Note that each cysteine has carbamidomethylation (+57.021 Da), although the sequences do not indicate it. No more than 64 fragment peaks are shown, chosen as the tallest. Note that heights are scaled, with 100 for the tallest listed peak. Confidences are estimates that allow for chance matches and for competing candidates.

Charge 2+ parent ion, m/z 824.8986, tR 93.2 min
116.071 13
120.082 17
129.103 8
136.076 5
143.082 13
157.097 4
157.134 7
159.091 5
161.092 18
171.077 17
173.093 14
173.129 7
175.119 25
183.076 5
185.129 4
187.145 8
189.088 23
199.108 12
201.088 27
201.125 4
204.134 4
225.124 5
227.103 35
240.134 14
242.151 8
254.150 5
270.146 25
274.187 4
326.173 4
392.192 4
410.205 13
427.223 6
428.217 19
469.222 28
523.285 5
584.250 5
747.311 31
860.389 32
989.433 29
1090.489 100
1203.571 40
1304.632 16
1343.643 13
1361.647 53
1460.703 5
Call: STVGTITEIYDYMR
Estimated probability: 0.99
Theoretical neutral mass: 1647.7814 Da
Mass error: +0.7 ppm
Matched intensity: 69%
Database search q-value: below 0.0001
Measured neutral mass: 1647.783 Da
Order taken from the database: S1-T2
Peak annotations:
y1: 175.119
y3: 469.222
y4: 584.250
y5: 747.311
y6: 860.389
y7: 989.433
y8: 1090.489
y9: 1203.571
y10: 1304.632
y11: 1361.647
y12: 1460.703
b2: 189.088
b12: 1343.643
b2-H2O: 171.077
b3-H2O: 270.146
b5-H2O: 428.217
a2: 161.092
internal VG-CO: 129.103
internal VG: 157.097
internal TV-CO: 173.129
internal TV: 201.125
imm(Y): 136.076

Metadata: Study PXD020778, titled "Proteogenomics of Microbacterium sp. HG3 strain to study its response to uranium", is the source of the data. Taxon: Microbacterium sp. The sample: strain: HG3. Proteins were digested with trypsin. These spectra were measured on Q Exactive HF.